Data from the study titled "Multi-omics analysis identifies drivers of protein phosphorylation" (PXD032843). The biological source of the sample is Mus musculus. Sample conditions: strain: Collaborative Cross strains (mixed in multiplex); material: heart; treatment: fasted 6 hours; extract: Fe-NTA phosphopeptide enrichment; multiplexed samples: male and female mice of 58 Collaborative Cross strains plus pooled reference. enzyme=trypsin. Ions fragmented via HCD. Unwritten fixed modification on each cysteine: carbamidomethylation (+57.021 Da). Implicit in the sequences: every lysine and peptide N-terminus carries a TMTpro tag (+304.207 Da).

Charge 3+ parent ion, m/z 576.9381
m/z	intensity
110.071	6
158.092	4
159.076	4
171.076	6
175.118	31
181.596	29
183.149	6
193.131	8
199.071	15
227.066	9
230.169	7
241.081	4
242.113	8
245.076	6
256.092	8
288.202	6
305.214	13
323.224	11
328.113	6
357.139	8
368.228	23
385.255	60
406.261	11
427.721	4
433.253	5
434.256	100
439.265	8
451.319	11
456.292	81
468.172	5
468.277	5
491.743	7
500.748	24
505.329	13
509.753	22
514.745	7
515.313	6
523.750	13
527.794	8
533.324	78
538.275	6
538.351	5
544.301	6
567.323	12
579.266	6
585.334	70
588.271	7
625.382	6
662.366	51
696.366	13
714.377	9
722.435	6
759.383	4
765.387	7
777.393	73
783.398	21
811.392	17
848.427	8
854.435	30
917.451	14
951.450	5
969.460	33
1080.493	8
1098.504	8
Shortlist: {"EVEDAS[+79.9663]EEAPLR": "firm"}
Elemental formula: C63[13C]7H115N16[15N]2O30P
Calculated monoisotopic mass: 1727.7940 Da
Error: -0.9 ppm
Bond coverage: 11 of 11
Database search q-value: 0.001
Organism: Mus musculus
Cleavage: one end was not made by the enzyme
Stretches of unproven order: none
Identified fragments: y1-NH3 at 158.09, y1 at 175.12, y3 2+ at 193.13, int ED-H2O at 227.07, int ED at 245.08, y2 at 288.20, tag ion at 305.21, y3-NH3 at 368.23, y3 at 385.26, a1 at 406.26, y8-H3PO4 2+ at 427.72, b1 at 434.26, y4-NH3 at 439.27, y4 at 456.29, a2 at 505.33, b2-H2O at 515.31, b2 at 533.32, y5-H2O at 567.32, y5 at 585.33, b3 at 662.37, y6-H2O at 696.37, y6 at 714.38, b4-H2O at 759.38, b4 at 777.39, y7-H3PO4 at 783.40, b5 at 848.43, y8-H3PO4 at 854.44, b6-H3PO4 at 917.45, y9-H3PO4 at 969.46, y10-H3PO4 at 1098.50